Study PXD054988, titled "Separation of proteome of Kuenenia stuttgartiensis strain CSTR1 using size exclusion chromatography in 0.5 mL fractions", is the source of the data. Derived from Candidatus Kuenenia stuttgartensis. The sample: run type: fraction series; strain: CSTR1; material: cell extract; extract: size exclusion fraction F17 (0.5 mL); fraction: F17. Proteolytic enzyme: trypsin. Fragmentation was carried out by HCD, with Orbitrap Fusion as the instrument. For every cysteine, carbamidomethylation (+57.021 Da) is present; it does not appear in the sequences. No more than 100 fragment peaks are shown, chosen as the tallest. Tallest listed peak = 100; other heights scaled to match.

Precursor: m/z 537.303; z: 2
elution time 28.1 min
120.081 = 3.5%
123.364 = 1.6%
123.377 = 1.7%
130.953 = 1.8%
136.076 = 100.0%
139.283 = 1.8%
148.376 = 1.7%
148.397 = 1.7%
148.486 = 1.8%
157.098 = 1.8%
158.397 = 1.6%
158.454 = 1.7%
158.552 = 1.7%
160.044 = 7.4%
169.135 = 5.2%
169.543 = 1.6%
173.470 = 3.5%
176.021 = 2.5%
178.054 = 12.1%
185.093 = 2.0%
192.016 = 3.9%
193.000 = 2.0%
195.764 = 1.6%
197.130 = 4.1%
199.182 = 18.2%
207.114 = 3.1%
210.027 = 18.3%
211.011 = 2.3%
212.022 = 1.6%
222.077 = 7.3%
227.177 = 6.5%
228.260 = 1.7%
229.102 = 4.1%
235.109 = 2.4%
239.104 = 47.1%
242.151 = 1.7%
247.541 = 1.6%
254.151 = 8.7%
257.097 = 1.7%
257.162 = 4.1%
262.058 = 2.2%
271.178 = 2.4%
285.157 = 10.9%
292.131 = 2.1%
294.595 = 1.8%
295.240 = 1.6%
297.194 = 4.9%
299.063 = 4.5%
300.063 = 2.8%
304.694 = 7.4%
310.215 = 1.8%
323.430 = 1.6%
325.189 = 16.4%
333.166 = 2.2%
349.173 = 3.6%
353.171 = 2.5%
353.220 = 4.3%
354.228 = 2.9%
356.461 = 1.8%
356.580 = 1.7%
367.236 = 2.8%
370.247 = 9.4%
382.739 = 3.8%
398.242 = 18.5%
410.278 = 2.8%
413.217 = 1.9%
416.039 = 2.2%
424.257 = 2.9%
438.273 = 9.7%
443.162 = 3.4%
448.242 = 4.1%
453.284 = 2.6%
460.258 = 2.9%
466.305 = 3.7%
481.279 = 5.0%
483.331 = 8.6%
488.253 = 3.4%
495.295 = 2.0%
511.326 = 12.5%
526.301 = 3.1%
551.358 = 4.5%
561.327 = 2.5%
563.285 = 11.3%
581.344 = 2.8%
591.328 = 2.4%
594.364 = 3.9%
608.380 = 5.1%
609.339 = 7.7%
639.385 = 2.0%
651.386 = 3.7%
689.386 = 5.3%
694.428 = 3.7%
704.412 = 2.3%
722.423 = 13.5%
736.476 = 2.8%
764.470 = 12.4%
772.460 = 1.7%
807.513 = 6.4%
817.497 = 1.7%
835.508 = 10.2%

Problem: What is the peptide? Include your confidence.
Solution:
  IIGGGLPVGAYG: 99%

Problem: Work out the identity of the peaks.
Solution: 136.076 is immonium Y, 157.098 is internal VG, 169.135 is internal PV-CO, 197.130 is internal PV, 199.182 is a2, 207.114 is internal AY-CO, 227.177 is b2, 235.109 is internal AY, 239.104 is y2, 254.151 is internal PVG, 285.157 is internal IGGG, 292.131 is y3-H2O, 310.215 is internal LPV, 325.189 is internal GGLP, 367.236 is internal GLPV, 370.247 is a5, 398.242 is b5, 483.331 is a6, 488.253 is internal PVGAY, 511.326 is b6, 563.285 is y6, 608.380 is b7, 736.476 is a9, 764.470 is b9, 807.513 is a10, 817.497 is b10-H2O, 835.508 is b10

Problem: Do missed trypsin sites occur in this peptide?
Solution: None.

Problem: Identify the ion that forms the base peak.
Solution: mz=136.076; ion=immonium Y; description=the immonium ion of tyrosine

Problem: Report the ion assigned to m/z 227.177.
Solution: You are looking at b2 at m/z 227.177, which corresponds to the first 2 residues (II), charge 1+.

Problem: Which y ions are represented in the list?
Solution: y2 and y6.